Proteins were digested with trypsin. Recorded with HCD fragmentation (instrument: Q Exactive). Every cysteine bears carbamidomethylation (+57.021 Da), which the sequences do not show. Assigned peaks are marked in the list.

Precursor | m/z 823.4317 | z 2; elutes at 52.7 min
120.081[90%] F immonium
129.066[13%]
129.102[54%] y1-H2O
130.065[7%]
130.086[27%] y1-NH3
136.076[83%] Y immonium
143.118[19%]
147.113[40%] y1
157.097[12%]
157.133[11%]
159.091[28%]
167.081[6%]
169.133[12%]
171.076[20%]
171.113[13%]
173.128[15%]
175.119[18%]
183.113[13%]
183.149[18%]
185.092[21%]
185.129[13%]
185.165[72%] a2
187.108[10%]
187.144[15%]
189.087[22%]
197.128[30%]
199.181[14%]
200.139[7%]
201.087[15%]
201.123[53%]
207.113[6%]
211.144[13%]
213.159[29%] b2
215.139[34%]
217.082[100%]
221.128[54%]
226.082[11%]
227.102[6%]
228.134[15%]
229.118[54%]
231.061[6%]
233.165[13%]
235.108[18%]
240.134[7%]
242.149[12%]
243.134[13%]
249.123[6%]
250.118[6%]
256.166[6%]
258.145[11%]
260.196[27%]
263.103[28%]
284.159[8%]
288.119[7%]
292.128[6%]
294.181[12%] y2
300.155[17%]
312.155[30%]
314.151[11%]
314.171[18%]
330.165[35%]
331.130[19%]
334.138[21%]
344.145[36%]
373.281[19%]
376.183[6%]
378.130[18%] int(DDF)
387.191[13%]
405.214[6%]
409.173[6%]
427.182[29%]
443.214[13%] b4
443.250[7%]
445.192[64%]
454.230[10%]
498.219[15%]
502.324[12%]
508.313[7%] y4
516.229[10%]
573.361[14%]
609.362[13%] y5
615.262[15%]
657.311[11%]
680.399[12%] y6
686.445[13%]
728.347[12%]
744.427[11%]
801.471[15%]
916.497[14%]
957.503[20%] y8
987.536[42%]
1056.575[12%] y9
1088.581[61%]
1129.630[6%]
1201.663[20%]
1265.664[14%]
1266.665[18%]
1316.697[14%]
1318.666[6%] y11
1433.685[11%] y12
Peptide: IVDDFVNYATTLFK (prob. 0.99)
Monoisotopic mass: 1644.8399 Da
Precursor error: +5.4 ppm
Bonds covered: 10 of 13
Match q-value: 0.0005
Measured neutral mass: 1644.849 Da